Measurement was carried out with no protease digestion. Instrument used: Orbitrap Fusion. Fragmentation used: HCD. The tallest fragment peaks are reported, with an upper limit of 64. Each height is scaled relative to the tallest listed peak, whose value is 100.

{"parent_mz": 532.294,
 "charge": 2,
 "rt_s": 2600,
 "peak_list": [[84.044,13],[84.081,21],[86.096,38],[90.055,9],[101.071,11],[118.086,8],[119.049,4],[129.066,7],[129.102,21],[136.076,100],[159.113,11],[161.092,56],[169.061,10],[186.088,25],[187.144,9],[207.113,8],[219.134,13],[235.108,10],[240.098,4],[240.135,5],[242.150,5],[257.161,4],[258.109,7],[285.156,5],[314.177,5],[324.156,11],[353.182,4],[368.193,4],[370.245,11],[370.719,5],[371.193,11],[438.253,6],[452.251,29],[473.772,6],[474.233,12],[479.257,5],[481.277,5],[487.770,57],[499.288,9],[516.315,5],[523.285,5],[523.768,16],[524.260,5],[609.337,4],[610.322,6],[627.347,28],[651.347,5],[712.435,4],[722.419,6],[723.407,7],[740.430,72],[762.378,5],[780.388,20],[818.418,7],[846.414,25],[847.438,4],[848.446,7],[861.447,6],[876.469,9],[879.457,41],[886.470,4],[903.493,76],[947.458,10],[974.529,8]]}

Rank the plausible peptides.
KQIEQLYAA
Estimated probability: 99%

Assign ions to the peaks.
immonium E-H2O at 84.044 | immonium K-NH3 at 84.081 | immonium L/I at 86.096 | y1 at 90.055 | immonium Q at 101.071 | immonium Y at 136.076 | y2 at 161.092 | int(YA-CO) at 207.113 | int(YA) at 235.108 | int(EQ-H2O) at 240.098 | b2-NH3 at 240.135 | int(QI) at 242.150 | b2 at 257.161 | int(EQ) at 258.109 | b5^2 at 314.177 | y3 at 324.156 | int(QIE-H2O) at 353.182 | b3 at 370.245 | b6^2 at 370.719 | int(QIE) at 371.193 | b7^2 at 452.251 | b8-NH3^2 at 479.257 | b4-H2O at 481.277 | b8^2 at 487.770 | b4 at 499.288 | precursor-H2O^2 at 523.285 | b5-H2O at 609.337 | b5-NH3 at 610.322 | b5 at 627.347 | a6 at 712.435 | b6-H2O at 722.419 | b6-NH3 at 723.407 | b6 at 740.430 | b7-NH3 at 886.470 | b7 at 903.493 | b8 at 974.529
Likely interfering peptide: GQVERFETV (2+), giving y1 at 118.086 | b2 at 186.088 | y2 at 219.134 | b3 at 285.156 | y5 at 651.347 | y6 at 780.388 | b7 at 846.414 | y7 at 879.457 | b8 at 947.458